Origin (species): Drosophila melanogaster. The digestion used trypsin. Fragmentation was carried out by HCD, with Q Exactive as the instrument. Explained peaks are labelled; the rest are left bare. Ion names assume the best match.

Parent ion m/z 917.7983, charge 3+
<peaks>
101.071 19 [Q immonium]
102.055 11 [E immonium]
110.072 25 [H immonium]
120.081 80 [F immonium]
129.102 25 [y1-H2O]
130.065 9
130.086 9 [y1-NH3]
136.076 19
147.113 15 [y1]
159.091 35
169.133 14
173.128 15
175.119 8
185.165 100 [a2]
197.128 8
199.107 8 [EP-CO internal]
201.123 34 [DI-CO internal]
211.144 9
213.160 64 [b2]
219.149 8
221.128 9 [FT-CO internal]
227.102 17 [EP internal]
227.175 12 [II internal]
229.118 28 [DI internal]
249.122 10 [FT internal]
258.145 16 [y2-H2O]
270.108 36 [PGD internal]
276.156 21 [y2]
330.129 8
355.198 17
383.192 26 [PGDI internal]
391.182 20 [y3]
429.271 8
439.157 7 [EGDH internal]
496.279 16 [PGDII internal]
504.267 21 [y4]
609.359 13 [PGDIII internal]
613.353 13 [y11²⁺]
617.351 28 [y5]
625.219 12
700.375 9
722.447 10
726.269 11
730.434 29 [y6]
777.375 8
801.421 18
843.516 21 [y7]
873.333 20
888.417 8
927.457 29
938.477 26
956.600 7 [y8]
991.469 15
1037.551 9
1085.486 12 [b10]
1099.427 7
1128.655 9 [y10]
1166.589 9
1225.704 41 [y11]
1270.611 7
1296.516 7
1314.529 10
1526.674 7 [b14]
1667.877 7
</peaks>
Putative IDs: {"IVFTGEGDHEPESQPGDIIILLDEK": 0.99}
Monoisotopic mass: 2750.3651 Da | Error: +2.9 ppm | Bonds covered: 12 of 24 | Precursor neutral mass: 2750.373 Da | Order not shown by the fragments: I1-V2, F3-E10, P11-Q14, G16-D17